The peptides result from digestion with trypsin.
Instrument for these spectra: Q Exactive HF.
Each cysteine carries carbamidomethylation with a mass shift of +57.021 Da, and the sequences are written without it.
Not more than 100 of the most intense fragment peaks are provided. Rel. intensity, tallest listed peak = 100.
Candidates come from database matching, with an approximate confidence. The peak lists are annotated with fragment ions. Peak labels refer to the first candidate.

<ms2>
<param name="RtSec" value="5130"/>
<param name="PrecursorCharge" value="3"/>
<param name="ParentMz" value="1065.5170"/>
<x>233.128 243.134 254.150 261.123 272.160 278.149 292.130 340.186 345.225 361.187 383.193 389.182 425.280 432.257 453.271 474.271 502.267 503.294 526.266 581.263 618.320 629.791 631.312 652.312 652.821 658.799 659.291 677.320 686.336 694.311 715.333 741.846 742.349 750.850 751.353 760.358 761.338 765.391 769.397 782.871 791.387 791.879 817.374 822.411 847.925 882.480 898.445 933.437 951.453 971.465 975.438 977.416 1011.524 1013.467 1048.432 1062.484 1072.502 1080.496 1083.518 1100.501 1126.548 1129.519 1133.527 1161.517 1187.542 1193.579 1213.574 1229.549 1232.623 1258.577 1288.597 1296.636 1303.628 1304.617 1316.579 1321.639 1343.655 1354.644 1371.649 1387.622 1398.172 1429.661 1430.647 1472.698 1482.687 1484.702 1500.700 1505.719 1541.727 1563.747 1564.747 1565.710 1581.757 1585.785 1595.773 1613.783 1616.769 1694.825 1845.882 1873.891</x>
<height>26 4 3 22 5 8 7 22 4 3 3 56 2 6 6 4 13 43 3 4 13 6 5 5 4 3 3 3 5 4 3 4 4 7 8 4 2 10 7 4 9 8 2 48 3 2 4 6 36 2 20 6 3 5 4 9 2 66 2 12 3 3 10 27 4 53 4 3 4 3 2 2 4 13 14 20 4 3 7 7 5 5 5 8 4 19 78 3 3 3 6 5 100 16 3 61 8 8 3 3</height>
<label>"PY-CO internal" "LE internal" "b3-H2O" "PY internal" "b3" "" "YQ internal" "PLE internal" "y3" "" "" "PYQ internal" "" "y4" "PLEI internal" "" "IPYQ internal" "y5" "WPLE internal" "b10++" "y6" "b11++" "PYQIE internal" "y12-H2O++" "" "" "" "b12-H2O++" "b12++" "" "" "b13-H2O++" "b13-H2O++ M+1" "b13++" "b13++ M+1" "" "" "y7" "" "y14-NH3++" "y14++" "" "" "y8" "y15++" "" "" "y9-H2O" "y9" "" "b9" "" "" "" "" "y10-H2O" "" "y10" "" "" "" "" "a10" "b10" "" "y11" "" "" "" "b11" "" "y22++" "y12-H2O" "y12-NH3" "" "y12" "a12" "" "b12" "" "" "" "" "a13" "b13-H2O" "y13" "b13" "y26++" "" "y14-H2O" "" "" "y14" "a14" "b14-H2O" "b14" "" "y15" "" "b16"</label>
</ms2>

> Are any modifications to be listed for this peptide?
Modifications to report: none.

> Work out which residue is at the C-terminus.
Arginine, symbol R.

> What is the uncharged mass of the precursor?
By the relation M = (m/z − 1.00728) × 3, M is 3193.529 Da.

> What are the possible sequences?
IASESDESRWPLEIPYQIEEGFDASGIR - confident, 99%

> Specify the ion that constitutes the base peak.
It is y14 at m/z 1581.757: the last 14 residues (PYQIEEGFDASGIR), charge 1+.